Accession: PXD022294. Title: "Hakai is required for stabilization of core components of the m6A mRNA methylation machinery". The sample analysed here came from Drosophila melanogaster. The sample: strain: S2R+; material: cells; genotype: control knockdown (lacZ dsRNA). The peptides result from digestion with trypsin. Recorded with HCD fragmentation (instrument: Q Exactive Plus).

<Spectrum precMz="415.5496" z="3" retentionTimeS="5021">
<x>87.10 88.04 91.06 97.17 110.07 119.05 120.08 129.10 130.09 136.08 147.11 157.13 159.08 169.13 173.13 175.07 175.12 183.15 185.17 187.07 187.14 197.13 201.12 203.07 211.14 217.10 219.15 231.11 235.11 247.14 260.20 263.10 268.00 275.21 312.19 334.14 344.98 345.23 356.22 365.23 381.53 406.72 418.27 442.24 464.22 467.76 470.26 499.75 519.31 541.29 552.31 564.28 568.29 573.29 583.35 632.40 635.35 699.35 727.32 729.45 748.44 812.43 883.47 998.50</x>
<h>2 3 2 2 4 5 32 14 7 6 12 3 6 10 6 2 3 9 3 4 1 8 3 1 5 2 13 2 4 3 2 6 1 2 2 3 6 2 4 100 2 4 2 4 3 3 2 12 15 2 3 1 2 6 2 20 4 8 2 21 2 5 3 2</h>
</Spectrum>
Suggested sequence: VFDAIM(+15.99)NYKK
Reliability: 99%
Modified residues: oxidation on M6
Mass error: -0.1 ppm
Intensity explained: 35%
Bond coverage: 8 of 9
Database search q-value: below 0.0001
From protein: Eukaryotic translation elongation factor 2 (eEF2, P13060)
Protein positions: 286-295
Species: Drosophila melanogaster
Order taken from the database: N7-Y8
Fragment assignments:
| m/z | ion |
|---|---|
| 147.11 | y1 |
| 275.21 | y2 |
| 552.31 | y4 |
| 699.35 | y5 |
| 812.43 | y6 |
| 406.72 | y6^2+ |
| 883.47 | y7 |
| 442.24 | y7^2+ |
| 998.50 | y8 |
| 499.75 | y8^2+ |
| 573.29 | y9^2+ |
| 247.14 | b2 |
| 129.10 | y1-H2O |
| 130.09 | y1-NH3 |
| 635.35 | y5-CH4SO |
| 748.44 | y6-CH4SO |
| 467.76 | y8-CH4SO^2+ |
| 541.29 | y9-CH4SO^2+ |
| 564.28 | y9-H2O^2+ |
| 219.15 | a2 |
| 334.14 | int FDA |
| 88.04 | imm D |
| 120.08 | imm F |
| 136.08 | imm Y |
Further peaks fit a co-eluting peptide: VPLTSALK [z=2] - b2 197.13, y2 260.20, y4 418.27, y5 519.31, y6 632.40, y7 729.45